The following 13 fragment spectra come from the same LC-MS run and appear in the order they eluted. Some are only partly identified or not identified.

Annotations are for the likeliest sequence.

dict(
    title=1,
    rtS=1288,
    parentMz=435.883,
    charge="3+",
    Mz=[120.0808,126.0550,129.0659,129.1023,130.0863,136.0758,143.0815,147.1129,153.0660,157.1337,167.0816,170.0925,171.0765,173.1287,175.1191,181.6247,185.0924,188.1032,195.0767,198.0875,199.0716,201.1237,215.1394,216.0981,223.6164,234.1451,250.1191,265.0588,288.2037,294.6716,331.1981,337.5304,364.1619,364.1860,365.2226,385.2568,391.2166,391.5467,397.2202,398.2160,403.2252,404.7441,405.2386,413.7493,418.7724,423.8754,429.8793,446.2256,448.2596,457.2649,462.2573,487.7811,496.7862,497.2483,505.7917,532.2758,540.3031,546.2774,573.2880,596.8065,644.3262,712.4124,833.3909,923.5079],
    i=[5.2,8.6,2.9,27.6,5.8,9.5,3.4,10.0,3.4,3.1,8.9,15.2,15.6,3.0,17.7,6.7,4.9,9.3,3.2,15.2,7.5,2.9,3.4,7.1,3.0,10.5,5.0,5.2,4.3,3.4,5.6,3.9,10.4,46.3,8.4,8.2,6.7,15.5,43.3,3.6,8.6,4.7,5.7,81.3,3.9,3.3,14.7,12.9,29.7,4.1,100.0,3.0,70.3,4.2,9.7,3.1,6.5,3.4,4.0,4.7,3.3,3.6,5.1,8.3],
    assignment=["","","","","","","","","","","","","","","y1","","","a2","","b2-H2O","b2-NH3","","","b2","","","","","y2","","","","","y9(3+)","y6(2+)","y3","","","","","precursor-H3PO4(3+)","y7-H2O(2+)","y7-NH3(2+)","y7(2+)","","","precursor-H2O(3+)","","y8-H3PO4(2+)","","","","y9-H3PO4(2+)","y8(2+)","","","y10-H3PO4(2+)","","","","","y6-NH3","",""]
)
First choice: QSPS[Phospho]PSTRPIR
Assignment confidence: very strong, 98%
Theoretical neutral mass: 1304.6238 Da; Bond coverage: 7 of 10; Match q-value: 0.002; Observed mass: 1304.627 Da; Residues whose order the peaks leave open: Q1-S2, S6-R8

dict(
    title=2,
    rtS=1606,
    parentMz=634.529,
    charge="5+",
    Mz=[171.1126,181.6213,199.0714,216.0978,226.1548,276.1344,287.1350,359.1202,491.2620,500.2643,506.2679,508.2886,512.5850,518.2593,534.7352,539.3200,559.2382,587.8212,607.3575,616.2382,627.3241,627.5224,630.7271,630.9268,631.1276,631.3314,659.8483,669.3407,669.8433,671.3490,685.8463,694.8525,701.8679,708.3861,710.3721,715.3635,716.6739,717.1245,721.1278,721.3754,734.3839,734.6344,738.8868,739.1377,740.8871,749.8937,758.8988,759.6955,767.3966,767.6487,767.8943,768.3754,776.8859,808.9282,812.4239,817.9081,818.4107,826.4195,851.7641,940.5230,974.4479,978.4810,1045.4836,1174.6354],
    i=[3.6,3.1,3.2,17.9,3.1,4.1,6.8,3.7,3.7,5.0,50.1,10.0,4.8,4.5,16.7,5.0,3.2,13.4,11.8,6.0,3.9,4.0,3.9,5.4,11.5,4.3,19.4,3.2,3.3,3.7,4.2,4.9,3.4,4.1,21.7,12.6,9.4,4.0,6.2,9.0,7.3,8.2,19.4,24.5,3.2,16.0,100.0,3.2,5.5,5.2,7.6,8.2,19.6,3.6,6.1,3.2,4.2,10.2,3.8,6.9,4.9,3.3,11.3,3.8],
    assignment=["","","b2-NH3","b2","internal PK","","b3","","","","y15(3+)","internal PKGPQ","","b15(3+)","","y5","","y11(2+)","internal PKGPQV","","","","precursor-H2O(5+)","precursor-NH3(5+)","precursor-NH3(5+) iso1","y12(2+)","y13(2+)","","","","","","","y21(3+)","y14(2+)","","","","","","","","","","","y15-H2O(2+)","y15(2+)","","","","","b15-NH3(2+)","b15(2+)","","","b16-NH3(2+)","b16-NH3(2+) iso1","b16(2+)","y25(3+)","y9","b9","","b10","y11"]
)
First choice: TNASLKEDDAPKGPQVPTGSPHGSTRPPPTK isolated at M+1
Assignment confidence: strong, 90%
Theoretical neutral mass: 3166.6007 Da; Bond coverage: 13 of 30; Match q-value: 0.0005; Observed mass: 3167.609 Da (M+1 peak); Residues whose order the peaks leave open: T1-N2, S4-K6, E7-D9, P11-Q15, P21-H22, G23-R26, P27-K31

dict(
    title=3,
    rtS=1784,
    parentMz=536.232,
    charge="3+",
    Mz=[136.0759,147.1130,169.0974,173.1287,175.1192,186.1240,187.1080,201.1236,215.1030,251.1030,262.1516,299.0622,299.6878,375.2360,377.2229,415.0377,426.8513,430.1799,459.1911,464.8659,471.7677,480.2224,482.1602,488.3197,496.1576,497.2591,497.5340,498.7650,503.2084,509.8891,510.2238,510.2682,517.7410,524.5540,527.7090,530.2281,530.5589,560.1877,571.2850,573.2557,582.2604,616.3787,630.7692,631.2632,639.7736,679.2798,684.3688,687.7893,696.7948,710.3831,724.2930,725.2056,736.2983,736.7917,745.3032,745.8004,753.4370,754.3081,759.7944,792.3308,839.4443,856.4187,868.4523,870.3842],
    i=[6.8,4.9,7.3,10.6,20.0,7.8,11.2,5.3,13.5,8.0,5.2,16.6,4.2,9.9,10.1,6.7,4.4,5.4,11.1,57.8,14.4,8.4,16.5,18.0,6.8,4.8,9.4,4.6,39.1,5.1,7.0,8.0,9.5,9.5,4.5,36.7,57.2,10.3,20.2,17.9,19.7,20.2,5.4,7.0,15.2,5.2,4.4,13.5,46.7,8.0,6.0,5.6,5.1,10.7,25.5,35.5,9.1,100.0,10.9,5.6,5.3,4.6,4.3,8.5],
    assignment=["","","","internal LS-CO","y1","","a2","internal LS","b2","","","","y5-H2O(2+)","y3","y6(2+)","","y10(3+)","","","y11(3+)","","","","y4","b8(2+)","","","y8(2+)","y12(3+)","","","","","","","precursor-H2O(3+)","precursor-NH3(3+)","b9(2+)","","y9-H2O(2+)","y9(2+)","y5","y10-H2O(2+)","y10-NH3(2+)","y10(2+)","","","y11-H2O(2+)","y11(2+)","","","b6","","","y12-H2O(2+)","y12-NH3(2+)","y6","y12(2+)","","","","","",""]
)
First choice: VDNDENEHQLSLR, carrying a calcium ion in place of two protons (+37.947 Da) at an undetermined site
Assignment confidence: strong, 90%
Observed mass: 1605.674 Da

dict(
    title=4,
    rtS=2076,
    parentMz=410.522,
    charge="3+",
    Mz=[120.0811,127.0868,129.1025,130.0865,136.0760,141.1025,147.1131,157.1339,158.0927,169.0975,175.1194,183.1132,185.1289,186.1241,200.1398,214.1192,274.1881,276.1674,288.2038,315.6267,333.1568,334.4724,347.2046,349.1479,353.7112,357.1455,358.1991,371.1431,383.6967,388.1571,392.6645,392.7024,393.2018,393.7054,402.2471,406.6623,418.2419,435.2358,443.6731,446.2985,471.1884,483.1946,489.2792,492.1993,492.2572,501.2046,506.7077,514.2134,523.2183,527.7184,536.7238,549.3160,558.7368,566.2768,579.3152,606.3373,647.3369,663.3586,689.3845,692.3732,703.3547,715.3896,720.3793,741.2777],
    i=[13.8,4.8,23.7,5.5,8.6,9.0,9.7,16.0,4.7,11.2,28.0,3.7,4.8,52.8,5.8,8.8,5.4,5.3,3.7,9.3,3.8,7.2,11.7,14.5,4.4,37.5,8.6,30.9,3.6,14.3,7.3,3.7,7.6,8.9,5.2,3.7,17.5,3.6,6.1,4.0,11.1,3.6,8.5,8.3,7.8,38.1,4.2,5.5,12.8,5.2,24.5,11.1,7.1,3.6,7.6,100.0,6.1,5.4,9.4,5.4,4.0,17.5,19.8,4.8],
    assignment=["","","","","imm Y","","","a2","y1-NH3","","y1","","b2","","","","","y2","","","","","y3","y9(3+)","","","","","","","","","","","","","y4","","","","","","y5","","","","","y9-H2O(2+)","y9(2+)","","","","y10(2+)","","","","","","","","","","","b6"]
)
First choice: LAPEYEAAATR, carrying a calcium ion in place of two protons (+37.947 Da) at an undetermined site
Assignment confidence: strong, 90%
Observed mass: 1228.544 Da

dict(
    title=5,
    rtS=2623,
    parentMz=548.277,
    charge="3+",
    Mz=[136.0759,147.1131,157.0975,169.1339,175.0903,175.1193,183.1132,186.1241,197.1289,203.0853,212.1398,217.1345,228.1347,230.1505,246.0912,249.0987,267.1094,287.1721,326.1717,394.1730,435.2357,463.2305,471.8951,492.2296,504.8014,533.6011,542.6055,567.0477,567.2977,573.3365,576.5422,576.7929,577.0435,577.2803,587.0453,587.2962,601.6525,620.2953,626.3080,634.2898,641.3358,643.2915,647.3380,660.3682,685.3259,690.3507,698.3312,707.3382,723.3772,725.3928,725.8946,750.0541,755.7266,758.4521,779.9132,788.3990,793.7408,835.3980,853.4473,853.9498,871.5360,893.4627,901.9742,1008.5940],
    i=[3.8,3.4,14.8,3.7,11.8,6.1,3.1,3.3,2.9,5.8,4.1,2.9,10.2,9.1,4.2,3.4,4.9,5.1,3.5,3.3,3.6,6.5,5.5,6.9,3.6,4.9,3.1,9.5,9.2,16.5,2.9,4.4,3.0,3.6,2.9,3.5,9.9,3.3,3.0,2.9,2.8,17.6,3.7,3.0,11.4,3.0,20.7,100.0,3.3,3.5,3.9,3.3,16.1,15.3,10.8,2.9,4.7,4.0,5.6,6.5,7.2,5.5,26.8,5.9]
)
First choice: no confident match
Observed mass: 1641.809 Da

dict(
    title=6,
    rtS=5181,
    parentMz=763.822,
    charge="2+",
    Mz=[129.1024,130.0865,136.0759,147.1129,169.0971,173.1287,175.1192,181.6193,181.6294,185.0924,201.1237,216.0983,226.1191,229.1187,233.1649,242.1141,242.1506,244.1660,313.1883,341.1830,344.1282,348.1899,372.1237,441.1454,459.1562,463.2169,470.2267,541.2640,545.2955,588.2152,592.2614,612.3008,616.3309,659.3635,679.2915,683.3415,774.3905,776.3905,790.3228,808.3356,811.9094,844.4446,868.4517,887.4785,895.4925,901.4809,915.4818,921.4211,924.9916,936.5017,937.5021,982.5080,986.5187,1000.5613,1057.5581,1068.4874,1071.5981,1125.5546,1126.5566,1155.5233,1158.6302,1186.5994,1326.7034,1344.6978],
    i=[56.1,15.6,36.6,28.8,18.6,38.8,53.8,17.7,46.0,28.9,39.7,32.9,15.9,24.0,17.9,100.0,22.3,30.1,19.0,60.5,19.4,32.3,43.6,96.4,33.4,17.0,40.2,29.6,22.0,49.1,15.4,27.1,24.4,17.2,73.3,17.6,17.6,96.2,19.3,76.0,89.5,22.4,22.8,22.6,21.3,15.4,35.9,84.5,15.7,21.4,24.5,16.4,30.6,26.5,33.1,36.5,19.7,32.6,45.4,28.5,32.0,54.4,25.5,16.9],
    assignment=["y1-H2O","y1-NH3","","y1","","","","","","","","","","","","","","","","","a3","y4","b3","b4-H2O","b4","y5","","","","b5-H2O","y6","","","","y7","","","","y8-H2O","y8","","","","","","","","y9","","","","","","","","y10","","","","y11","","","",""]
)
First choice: C[Pyro-carbamidomethyl]EVSFLESEDGSGK
Assignment confidence: moderate, 70%
Observed mass: 1525.629 Da

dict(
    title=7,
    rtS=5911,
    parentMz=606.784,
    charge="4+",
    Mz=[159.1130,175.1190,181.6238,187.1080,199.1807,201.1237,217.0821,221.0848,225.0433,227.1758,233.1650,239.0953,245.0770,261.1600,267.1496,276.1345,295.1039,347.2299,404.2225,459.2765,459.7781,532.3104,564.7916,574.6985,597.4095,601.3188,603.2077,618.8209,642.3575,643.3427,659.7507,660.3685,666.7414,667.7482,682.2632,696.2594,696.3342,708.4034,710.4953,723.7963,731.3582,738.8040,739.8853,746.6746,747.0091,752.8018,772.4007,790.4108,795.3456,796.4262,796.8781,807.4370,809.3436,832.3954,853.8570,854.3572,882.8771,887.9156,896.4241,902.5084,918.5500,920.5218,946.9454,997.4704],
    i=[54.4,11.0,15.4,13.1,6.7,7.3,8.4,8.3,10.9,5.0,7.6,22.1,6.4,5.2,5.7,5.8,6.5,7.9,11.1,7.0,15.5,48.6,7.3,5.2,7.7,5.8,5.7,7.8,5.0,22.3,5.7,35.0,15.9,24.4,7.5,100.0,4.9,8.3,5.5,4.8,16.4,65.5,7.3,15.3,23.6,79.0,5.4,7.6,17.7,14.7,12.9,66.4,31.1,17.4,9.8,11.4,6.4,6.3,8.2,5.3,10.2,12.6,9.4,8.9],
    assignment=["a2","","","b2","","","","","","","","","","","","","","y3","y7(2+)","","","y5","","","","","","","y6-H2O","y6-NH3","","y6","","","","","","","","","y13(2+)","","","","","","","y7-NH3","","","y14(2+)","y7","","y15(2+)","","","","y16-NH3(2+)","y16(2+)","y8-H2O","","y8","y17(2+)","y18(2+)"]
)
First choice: SVDETTQAMAFDGIIFQGQSLK plus a calcium ion in place of two protons (+37.947 Da), site not determined
Assignment confidence: strong, 90%
Observed mass: 2423.107 Da

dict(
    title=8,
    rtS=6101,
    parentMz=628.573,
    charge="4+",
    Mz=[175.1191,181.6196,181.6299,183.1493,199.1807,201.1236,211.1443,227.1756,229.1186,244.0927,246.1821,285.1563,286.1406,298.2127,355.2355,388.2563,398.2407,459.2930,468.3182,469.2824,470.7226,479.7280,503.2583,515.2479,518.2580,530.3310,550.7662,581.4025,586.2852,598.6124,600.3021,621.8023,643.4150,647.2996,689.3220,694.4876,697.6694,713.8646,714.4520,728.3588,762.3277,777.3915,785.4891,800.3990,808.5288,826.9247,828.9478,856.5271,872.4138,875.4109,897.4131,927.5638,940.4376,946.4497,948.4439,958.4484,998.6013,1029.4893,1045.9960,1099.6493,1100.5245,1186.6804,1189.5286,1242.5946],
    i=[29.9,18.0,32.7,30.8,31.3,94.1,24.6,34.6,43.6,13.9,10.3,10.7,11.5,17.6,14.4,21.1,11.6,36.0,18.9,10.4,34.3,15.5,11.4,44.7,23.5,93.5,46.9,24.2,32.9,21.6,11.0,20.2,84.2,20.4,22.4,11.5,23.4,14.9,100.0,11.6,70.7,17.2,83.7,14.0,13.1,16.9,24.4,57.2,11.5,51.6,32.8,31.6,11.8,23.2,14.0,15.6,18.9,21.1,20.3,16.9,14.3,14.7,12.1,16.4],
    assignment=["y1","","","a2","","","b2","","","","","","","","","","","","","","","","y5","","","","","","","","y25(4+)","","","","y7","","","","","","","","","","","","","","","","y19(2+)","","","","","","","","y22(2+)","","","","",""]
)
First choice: LPPLPVTPGMEGAGVVVAVGEGVGDR and a calcium ion in place of two protons (+37.947 Da), position not fixed by the fragments
Assignment confidence: weak, 40%
Observed mass: 2510.263 Da

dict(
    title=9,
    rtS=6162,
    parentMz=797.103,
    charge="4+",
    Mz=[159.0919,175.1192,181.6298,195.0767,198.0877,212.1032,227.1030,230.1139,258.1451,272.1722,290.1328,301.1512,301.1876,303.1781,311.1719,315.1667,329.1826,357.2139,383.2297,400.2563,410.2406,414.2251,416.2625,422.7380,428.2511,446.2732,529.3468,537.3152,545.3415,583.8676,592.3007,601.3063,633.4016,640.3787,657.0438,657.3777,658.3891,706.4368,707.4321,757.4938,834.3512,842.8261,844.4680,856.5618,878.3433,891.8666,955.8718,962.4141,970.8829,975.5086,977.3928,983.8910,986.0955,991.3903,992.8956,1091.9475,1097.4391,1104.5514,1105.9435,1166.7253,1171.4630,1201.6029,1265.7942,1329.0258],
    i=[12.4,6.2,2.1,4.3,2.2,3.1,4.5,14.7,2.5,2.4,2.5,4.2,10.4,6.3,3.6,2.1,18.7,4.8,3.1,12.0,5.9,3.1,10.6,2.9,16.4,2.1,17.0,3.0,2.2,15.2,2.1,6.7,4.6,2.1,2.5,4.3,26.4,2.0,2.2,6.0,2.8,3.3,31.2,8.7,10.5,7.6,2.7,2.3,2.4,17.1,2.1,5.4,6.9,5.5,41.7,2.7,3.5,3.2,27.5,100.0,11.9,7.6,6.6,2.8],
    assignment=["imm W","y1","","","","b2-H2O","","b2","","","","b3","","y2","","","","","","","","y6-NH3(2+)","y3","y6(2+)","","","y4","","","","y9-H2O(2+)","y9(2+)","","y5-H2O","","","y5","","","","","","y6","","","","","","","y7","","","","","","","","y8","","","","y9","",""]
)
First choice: TQAGEAAGGWTGQETLADSDPEMWELLQR plus a calcium ion in place of two protons (+37.947 Da), site not determined
Assignment confidence: weak, 40%
Observed mass: 3184.383 Da

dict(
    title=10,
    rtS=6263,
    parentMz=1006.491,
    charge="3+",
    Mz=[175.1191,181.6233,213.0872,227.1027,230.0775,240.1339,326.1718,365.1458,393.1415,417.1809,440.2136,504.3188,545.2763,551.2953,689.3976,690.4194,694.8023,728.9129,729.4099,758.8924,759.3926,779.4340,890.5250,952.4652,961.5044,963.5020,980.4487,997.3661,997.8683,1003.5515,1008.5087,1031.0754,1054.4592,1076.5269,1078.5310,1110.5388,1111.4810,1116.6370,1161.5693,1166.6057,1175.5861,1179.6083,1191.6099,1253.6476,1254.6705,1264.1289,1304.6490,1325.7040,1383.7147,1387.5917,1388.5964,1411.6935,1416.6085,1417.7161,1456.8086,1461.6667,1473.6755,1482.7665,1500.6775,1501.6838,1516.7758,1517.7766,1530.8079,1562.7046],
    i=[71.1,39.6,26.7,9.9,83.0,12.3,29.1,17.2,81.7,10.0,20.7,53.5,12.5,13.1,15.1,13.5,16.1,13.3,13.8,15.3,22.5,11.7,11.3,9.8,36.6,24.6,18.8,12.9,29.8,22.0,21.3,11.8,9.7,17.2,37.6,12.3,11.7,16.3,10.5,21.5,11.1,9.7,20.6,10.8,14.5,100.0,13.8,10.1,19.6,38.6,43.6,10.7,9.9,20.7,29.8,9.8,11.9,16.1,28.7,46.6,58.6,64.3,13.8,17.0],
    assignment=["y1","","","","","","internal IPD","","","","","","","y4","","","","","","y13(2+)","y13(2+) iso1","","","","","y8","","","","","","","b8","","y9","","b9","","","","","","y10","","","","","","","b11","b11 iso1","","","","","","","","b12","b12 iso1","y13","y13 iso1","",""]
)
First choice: ERQQYEGYGFEIPDILDANNLQTFR isolated at M+1
Assignment confidence: strong, 90%
Theoretical neutral mass: 3015.4363 Da; Bond coverage: 9 of 24; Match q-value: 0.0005; Observed mass: 3016.451 Da (M+1 peak); Residues whose order the peaks leave open: E1-Y8, F10-E11, P13-I15, A18-L21, Q22-F24

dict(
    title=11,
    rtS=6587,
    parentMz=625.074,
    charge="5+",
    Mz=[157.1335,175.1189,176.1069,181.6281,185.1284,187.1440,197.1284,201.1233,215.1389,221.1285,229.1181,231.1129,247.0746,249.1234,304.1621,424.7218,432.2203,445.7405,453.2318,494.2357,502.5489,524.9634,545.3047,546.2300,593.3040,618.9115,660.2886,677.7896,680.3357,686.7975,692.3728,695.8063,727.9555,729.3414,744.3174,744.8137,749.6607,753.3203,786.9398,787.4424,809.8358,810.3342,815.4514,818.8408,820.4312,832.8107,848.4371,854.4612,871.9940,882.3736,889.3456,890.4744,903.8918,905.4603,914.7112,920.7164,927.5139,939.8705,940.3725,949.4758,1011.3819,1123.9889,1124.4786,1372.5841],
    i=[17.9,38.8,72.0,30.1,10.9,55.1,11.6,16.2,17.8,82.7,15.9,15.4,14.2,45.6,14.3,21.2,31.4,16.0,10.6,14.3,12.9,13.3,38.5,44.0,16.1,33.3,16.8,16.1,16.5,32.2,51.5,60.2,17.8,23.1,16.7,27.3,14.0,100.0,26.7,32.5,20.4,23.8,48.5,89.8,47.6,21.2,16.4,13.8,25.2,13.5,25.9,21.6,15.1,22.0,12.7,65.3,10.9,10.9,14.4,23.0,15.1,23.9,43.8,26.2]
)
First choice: not identified
Observed mass: 3120.334 Da

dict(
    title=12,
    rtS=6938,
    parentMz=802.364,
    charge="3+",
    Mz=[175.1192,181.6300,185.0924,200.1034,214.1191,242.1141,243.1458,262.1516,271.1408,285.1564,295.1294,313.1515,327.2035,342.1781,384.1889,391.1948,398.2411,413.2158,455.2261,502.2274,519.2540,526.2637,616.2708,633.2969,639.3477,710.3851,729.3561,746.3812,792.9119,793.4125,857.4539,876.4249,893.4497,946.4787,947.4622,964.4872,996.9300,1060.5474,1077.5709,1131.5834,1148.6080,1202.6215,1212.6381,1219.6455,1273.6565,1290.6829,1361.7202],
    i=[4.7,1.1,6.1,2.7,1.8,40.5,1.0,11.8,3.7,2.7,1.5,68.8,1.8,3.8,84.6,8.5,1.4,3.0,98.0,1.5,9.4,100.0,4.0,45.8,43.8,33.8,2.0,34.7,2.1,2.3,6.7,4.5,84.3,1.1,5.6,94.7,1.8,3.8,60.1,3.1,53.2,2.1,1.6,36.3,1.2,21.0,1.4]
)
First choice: no peptide assigned
Observed mass: 2404.070 Da

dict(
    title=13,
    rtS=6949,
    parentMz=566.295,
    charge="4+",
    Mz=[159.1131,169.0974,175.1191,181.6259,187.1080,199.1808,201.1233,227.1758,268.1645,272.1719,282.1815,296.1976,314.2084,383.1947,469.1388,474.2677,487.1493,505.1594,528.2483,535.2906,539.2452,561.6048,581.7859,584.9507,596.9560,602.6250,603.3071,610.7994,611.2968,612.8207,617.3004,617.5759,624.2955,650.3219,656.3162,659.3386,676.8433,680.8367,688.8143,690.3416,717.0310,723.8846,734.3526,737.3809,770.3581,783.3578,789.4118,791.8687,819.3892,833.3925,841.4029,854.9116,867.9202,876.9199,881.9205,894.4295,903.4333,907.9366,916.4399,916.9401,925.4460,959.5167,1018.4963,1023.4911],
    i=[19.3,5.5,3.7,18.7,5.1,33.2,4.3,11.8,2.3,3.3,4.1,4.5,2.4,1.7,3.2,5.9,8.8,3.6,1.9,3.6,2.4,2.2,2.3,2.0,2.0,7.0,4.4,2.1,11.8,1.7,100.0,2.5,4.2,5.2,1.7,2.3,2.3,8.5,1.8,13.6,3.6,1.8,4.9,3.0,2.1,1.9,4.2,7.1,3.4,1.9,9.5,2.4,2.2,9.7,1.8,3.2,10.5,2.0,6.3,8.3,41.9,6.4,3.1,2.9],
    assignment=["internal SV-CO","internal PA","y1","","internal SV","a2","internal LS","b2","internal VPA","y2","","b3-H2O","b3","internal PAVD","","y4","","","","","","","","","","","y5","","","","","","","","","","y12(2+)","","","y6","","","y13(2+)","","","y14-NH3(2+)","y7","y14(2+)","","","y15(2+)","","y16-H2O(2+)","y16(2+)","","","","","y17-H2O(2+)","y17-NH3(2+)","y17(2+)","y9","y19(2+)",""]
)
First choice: ILSVPAVDDEILGLVSETTPR with a calcium ion in place of two protons (+37.947 Da); the site is not settled
Assignment confidence: strong, 90%
Observed mass: 2261.151 Da

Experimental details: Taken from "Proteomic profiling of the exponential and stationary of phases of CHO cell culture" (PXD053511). Sample species: Cricetulus griseus. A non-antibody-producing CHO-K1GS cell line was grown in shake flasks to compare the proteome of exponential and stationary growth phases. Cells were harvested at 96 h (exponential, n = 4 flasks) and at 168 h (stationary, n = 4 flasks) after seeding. Recorded for this sample: strain: CHO-K1GS (non-antibody producing); material: cell pellet; medium: CD FortiCHO with 4 mM L-glutamine; treatment: cycloheximide before harvest; dose: 100 µg/ml for 5 min; time: 96 h (exponential phase). Digestion: trypsin. Note that the data were acquired on Orbitrap Eclipse with HCD fragmentation.